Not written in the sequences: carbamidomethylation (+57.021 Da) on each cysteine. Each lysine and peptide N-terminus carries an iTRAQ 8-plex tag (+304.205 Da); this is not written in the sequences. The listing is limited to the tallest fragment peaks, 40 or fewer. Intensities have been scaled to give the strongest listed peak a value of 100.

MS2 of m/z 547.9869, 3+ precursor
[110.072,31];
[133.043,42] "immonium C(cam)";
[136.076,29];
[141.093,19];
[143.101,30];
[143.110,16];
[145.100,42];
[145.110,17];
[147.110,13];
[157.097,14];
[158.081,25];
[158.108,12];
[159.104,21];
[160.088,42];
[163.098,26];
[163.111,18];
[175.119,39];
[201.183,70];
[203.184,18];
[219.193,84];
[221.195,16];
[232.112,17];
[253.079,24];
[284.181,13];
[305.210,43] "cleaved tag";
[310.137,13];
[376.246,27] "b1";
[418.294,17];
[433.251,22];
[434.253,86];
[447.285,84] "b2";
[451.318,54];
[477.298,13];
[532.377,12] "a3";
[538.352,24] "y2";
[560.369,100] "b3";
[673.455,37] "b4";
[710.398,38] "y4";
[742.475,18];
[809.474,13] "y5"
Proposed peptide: AAIICVGDKS [99%]
Chemical formula: C57[13C]14H124N18[15N]2O21S | Error: +0.5 ppm | Share of listed intensity explained: 33% | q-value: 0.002 | Measured neutral mass: 1640.939 Da | Order not shown by the fragments: G7-D8, K9-S10

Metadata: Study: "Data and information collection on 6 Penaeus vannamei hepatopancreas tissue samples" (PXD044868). This sample is of Penaeus vannamei origin. The sample: material: hepatopancreas; treatment: white spot syndrome virus infection; time: 12 h post infection. The peptides result from digestion with trypsin. Mass spectrometer used: Q Exactive HF.